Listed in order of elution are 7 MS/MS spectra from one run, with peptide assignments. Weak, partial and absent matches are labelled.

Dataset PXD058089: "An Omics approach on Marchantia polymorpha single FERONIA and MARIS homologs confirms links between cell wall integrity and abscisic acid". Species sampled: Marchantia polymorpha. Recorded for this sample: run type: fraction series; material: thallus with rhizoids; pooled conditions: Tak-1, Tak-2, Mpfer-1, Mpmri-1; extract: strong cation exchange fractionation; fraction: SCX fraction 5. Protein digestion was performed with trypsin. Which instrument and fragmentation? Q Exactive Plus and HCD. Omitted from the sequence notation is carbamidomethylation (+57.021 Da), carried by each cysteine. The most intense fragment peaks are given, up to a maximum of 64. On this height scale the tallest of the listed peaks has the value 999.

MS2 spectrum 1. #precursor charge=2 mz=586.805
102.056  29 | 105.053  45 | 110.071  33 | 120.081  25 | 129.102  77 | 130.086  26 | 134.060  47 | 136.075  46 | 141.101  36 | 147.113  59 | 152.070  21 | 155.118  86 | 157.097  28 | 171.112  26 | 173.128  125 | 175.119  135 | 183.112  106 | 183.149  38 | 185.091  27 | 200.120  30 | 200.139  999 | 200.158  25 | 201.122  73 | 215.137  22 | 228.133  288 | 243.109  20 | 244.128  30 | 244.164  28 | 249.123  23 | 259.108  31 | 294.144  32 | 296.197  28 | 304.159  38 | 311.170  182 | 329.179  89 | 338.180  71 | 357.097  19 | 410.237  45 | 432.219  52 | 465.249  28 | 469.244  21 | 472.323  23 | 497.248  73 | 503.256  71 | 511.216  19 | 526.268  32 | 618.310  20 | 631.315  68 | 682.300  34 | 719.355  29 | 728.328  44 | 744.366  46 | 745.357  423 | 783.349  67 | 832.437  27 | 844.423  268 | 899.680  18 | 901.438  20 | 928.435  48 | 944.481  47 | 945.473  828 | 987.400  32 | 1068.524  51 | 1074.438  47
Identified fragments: y1 175.119; y2 304.159; y3 432.219; y4 503.256; y5 631.315; y6 745.357; y7 844.423; y8 945.473; b2 228.133; b3 329.179; y6-NH3 728.328; b3-H2O 311.170; b4-H2O 410.237; a2 200.139; TV-CO internal 173.128; TV-H2O internal 183.112; TV internal 201.122; IT internal 215.137; NQ internal 243.109
Putative peptide: NITVNQAQQ(deam)R, 0.95; NITVNQAQ(deam)QR, 0.05
The peaks do not settle the modification site.

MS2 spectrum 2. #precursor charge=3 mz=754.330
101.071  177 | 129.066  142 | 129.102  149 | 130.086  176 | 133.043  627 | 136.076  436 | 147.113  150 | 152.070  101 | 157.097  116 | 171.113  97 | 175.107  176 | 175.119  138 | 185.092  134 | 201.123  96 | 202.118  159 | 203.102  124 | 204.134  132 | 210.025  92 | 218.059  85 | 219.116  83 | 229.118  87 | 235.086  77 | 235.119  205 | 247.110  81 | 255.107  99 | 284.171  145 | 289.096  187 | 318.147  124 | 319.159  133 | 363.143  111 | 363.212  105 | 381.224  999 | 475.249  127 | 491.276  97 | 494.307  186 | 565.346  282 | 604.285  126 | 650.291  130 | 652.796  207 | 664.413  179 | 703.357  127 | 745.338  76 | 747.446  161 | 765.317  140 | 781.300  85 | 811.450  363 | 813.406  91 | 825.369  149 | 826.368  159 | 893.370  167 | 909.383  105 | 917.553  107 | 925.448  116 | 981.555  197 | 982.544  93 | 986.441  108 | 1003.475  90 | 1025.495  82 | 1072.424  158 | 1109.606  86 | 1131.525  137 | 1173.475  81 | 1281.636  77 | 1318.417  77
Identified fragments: y1 147.113; y2 284.171; y3 381.224; y4 494.307; y5 565.346; y6 664.413; y7 811.450; y9 981.555; y9²⁺ 491.276; y11 1109.606; y16²⁺ 813.406; y19²⁺ 986.441; b2 129.066; b3 289.096; y1-H2O 129.102; y1-NH3 130.086; y3-H2O 363.212; y7-CH4SO 747.446; y9-CH4SO 917.553; a2 101.071; GIM(ox) internal 318.147; Imm-C(cam) 133.043
Putative peptide: GACGCEENTGDGAGIM(ox)VALPHK at M+1, 0.98

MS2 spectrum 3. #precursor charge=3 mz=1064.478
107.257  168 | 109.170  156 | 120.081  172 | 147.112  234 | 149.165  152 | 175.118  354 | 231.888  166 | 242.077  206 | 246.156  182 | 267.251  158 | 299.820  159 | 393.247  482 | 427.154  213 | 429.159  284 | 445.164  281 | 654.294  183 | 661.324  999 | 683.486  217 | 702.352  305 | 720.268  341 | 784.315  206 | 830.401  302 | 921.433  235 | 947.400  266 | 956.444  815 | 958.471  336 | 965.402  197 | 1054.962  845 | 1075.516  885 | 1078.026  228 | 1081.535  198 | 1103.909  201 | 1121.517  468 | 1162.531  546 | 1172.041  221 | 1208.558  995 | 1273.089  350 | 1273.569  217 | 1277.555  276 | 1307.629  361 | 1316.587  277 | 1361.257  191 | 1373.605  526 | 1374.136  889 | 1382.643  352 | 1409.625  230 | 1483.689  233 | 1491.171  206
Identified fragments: y1 175.118; y2 246.156; y6 702.352; y7 830.401; y8 958.471; y9 1121.517; y10 1208.558; y11 1307.629; y19²⁺ 1078.026; y21²⁺ 1172.041; y23²⁺ 1273.089; y24²⁺ 1316.587; y26²⁺ 1373.605; b6 445.164; b3-H2O 242.077; b6-H2O 427.154
Putative peptide: DSGGGAGGSSDTSPHGMPSQLVSYQQQQAEAR at M+1, 0.90

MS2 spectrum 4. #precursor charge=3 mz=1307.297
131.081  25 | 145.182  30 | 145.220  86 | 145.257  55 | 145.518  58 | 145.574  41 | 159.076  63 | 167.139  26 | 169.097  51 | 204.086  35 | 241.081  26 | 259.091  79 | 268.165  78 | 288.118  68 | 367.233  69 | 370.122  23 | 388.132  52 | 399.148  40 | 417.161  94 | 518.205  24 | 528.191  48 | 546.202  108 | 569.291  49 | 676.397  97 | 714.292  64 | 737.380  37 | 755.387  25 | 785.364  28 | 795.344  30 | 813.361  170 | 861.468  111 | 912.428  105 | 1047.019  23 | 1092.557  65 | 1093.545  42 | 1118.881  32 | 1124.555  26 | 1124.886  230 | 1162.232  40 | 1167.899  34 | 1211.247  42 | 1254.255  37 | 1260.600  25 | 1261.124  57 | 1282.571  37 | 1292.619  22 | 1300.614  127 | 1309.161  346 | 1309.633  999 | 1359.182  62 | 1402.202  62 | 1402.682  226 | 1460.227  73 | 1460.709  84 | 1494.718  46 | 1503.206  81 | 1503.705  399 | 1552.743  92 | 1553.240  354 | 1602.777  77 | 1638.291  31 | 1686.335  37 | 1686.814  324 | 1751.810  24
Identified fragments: y6 676.397; y10 1092.557; y23²⁺ 1260.600; y24²⁺ 1309.161; y26²⁺ 1402.202; y28²⁺ 1503.206; y29²⁺ 1552.743; y32²⁺ 1686.335; b2 159.076; b3 288.118; b4 417.161; b5 546.202; b7 714.292; b8 813.361; b9 912.428; b15 1494.718; b4-H2O 399.148; b5-H2O 528.191; b8-H2O 795.344; b13-H2O 1282.571; a2 131.081; a5 518.205; a8 785.364; PAV internal 268.165; PAVV internal 367.233; EEE-H2O internal 370.122; EEE internal 388.132; PAVVSD internal 569.291; y28²⁺ isotope 1503.705; y29²⁺ isotope 1553.240
Putative peptide: SAEEEPAVVSDSVPPTTEAARDEIKTDETADVTTLSR at M+3, 0.90

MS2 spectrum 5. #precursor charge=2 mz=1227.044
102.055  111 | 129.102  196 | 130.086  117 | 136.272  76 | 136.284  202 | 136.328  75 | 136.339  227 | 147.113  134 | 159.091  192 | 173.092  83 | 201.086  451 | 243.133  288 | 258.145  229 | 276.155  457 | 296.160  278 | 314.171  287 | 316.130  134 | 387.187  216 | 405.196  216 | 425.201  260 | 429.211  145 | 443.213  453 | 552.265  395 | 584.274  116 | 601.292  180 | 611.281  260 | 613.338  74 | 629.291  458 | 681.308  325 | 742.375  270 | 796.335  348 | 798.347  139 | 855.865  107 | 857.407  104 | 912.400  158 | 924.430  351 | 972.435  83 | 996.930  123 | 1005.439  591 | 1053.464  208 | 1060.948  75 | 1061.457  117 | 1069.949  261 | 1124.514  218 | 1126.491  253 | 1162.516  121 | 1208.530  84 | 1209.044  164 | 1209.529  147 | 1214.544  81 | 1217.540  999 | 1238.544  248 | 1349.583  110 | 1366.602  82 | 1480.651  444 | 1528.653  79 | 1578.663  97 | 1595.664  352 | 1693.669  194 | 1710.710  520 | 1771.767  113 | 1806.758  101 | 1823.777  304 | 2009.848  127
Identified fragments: y1 147.113; y2 276.155; y3 405.196; y4 552.265; y5 681.308; y6 796.335; y7 924.430; y8 1053.464; y9 1124.514; y10 1238.544; y11 1366.602; y12 1480.651; y13 1595.664; y13²⁺ 798.347; y14 1710.710; y14²⁺ 855.865; y15 1823.777; y15²⁺ 912.400; y16 2009.848; y16²⁺ 1005.439; y17²⁺ 1069.949; y18²⁺ 1126.491; b2 201.086; b3 314.171; b4 443.213; b5 629.291; b6 742.375; b7 857.407; b8 972.435; b10 1214.544; b13 1528.653; b15 1771.767; y1-H2O 129.102; y1-NH3 130.086; y2-H2O 258.145; y3-H2O 387.187; y11-NH3 1349.583; y13-NH3 1578.663; y14-NH3 1693.669; y15-NH3 1806.758; y16-NH3²⁺ 996.930; y17-H2O²⁺ 1060.948; y17-NH3²⁺ 1061.457; b3-H2O 296.160; b4-H2O 425.201; b5-H2O 611.281; a1 102.055; a2 173.092; a5 601.292; parent-H2O²⁺ 1217.540; LE internal 243.133; EW internal 316.130; LEW internal 429.211; Imm-W 159.091
Putative peptide: EALEWLDDNQNAEKDEFEEK at M+1, 0.99

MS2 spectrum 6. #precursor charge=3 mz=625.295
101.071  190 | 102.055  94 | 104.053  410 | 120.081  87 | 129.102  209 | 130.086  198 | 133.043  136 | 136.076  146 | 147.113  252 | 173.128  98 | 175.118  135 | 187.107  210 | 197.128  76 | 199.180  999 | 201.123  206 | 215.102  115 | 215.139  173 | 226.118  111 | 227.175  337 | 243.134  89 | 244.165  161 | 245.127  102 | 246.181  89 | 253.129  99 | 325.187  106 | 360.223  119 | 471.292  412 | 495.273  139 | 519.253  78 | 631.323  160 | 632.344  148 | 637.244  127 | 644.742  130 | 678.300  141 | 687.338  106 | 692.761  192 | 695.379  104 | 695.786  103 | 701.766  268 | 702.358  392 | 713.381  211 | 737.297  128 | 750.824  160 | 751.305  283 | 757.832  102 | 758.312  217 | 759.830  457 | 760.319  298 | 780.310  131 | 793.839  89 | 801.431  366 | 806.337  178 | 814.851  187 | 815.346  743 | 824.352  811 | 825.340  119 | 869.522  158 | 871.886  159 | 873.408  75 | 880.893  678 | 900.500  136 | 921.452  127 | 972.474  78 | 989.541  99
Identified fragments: no ion series assigned
Putative peptide: no reliable match

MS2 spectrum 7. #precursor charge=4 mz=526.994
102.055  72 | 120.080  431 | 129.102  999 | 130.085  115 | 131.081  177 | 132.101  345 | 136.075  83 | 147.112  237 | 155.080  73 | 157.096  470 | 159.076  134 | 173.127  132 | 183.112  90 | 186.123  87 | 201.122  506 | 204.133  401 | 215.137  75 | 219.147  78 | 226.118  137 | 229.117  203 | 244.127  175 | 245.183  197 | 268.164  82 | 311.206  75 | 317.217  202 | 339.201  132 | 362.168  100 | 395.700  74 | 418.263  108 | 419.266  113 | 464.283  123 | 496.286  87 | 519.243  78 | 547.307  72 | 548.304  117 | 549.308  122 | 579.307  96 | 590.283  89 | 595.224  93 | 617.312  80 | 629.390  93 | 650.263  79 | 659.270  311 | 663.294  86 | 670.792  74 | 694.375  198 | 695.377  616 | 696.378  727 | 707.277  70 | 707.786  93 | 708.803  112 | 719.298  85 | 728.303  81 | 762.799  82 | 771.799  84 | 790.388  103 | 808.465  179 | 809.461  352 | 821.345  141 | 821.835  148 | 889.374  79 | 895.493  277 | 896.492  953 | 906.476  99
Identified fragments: y1 147.112; y2 204.133; y3 317.217; y4 464.283; y5 579.307; y12²⁺ 659.270; y13²⁺ 708.803; b2 229.117; b5 590.283; y1-H2O 129.102; y1-NH3 130.085; y2-H2O 186.123; y12-H2O²⁺ 650.263; a2 201.122; VFD internal 362.168; Imm-E 102.055; Imm-F 120.080
Putative peptide: VEVFDVVGPVCESADFLGK, carrying a calcium ion in place of two protons (+37.947 Da) at an undetermined site, 0.90